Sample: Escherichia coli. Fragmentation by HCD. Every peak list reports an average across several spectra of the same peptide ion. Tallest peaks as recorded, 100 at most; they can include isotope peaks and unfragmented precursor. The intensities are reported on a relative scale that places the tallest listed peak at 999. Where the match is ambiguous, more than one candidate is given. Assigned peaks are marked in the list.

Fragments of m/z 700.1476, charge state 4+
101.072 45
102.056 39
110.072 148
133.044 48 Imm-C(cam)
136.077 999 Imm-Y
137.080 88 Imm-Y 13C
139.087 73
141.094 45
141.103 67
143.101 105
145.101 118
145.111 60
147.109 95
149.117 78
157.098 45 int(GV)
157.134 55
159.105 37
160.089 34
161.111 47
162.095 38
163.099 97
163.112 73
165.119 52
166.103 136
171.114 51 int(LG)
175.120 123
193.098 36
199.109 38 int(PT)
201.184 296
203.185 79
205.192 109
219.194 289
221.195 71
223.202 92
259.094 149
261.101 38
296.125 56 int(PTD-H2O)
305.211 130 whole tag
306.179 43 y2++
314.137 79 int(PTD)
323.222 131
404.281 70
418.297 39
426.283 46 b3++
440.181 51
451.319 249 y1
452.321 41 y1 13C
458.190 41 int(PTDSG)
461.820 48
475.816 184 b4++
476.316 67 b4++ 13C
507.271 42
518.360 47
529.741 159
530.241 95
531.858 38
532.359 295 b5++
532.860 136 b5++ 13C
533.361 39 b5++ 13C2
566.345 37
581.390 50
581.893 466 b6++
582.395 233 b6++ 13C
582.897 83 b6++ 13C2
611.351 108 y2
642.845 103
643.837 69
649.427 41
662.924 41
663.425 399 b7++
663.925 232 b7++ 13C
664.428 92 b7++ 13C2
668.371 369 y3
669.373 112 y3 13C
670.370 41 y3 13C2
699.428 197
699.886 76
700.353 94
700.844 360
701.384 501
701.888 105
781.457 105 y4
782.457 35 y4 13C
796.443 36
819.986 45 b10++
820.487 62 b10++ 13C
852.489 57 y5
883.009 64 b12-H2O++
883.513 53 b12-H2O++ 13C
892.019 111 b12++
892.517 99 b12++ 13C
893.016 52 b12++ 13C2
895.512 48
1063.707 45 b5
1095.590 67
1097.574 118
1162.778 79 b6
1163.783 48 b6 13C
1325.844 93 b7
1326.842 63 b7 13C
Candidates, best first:
1. (+304.21)-K(+304.21)GGVIVYPTDSGYALGC(+57.02)K(+304.21), 99%
Mods: an iTRAQ 8-plex tag on the N-terminus, an iTRAQ 8-plex tag on K1, carbamidomethylation on C17 and an iTRAQ 8-plex tag on K18
Molecular formula: C105[13C]21H205N30[15N]3O35S
Calculated monoisotopic mass: 2796.5612 Da
Species: Escherichia coli
Order not shown by the fragments: K1-G3, P8-D10, S11-G12